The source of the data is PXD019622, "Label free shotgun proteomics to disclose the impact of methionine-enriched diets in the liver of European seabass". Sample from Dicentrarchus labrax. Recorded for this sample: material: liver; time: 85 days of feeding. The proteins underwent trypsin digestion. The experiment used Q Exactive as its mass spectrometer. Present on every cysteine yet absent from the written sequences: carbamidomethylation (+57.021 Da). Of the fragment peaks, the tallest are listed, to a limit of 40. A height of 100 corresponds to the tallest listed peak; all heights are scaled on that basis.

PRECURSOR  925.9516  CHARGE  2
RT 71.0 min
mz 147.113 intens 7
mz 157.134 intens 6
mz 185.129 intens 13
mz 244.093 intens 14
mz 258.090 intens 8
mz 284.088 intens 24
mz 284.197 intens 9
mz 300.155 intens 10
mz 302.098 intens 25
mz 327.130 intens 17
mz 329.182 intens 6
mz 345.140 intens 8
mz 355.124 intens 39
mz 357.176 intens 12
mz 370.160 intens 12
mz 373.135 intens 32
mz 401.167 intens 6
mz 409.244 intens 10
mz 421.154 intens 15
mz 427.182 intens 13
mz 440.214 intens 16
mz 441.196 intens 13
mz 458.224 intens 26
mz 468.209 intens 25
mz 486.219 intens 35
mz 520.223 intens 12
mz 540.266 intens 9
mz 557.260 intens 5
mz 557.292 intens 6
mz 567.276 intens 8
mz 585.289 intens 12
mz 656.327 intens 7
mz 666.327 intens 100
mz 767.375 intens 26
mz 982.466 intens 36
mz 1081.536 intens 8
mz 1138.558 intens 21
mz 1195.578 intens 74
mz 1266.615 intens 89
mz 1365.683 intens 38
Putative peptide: EGDALVAGGVSQTPCYVK
Reliability: very strong, 99%
Calculated monoisotopic mass: 1849.8880 Da | Precursor error: +0.3 ppm | Share of listed intensity explained: 89% | Bonds covered: 12 of 17 | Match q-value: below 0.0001
Marked peaks: y1 (147.113), int(AL-CO) (157.134), int(AL) (185.129), int(GDA) (244.093), int(PC) (258.090), b3-H2O (284.088), int(ALV) (284.197), int(DAL) (300.155), b3 (302.098), a4 (345.140), b4-H2O (355.124), int(GDAL) (357.176), b4 (373.135), y3 (409.244), int(PCY) (421.154), a5 (458.224), b5-H2O (468.209), b5 (486.219), int(PCYV) (520.223), a6 (557.292), b6-H2O (567.276), b6 (585.289), b7 (656.327), y5 (666.327), y6 (767.375), y8 (982.466), y9 (1081.536), y10 (1138.558), y11 (1195.578), y12 (1266.615), y13 (1365.683)